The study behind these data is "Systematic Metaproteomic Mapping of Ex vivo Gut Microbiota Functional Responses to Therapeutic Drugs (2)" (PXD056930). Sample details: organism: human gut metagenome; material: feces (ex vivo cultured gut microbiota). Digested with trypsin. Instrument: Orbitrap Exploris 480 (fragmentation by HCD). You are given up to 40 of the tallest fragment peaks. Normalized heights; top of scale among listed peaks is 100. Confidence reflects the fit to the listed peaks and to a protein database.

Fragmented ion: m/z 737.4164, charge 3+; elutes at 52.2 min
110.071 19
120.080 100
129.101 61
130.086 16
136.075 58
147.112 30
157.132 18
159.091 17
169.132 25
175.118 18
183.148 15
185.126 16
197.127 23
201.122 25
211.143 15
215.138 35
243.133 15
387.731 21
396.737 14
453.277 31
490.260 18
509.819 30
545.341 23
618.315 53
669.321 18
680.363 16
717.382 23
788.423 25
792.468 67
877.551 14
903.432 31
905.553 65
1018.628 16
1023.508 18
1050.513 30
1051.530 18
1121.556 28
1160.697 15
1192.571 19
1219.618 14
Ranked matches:
1. IRVPPATGLLAAFDAVGANTQK, 90%
Mods: none; Elemental formula: C99H164N28O29; Theoretical neutral mass: 2209.2219 Da; Precursor mass error: +2.5 ppm; Share of listed intensity explained: 73%; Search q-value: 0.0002; Order not fixed by the main ion series: I1-G8, G17-A18, N19-Q21
Assigned peaks: 120.080 [imm F]; 792.468 [b(8)]; 905.553 [b(9)]; 129.101 [y(1)-H2O]; 618.315 [y(6)]; 453.277 [b(9) 2+]; 903.432 [y(9)]; 147.112 [y(1)]; 509.819 [b(10) 2+]; 1050.513 [y(10)]; 1121.556 [y(11)]; 788.423 [y(8)]; 169.132 [int. VP-CO]; 717.382 [y(7)]; 197.127 [int. VP]; 545.341 [b(11) 2+]; 387.731 [b(8)-H2O 2+]; 1192.571 [y(12)]; 157.132 [int. LA-CO]; 490.260 [y(4)]; 185.126 [int. LA]; 130.086 [y(1)-NH3]; 1018.628 [b(10)]; 1160.697 [b(12)]; 396.737 [b(8) 2+]; 877.551 [a(9)]